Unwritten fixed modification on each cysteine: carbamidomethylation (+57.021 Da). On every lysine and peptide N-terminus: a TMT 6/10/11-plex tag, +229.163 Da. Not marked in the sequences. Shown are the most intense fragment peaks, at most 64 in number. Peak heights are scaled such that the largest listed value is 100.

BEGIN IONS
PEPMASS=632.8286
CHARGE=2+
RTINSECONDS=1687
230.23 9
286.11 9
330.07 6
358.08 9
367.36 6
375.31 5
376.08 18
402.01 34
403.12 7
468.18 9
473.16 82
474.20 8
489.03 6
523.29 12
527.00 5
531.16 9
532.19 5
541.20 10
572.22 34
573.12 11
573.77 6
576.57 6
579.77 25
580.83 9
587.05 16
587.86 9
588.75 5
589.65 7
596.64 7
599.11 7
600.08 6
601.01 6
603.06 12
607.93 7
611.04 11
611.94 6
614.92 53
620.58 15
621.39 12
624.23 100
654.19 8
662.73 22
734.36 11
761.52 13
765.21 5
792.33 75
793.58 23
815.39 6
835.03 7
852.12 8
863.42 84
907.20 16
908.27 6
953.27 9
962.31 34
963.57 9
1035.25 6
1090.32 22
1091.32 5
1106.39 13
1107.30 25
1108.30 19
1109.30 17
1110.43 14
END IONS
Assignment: QDNFEVQR (99%)
Mods: only the fixed ones
Calculated mass: 1263.6411 Da
Share of listed intensity explained: 40%
Cleavages seen: 7 of 7
Neutral mass: 1263.643 Da
Interpreted peaks:
* 863.42 = b5
* 473.16 = b2
* 792.33 = y6
* 962.31 = b6
* 402.01 = y3
* 1090.32 = b7
* 907.20 = y7
* 587.05 = b3
* 734.36 = b4
* 358.08 = b1
* 531.16 = y4
* 474.20 = b2+i
* 403.12 = y3+i
* 908.27 = y7+i
* 330.07 = a1
* 1091.32 = b7+i

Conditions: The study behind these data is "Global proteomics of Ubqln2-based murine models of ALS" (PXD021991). Species in the dataset: Homo sapiens and Mus musculus. The sample: material: hippocampus; tmt channels: Ubqln2 knockout and wild type littermates mixed; method: TMT10-plex SPS-MS3, Orbitrap Fusion; fraction: 6. Proteolytic enzyme: trypsin. Fragmentation was done with CID. Fragment masses are of low resolution, good to about 0.5 m/z.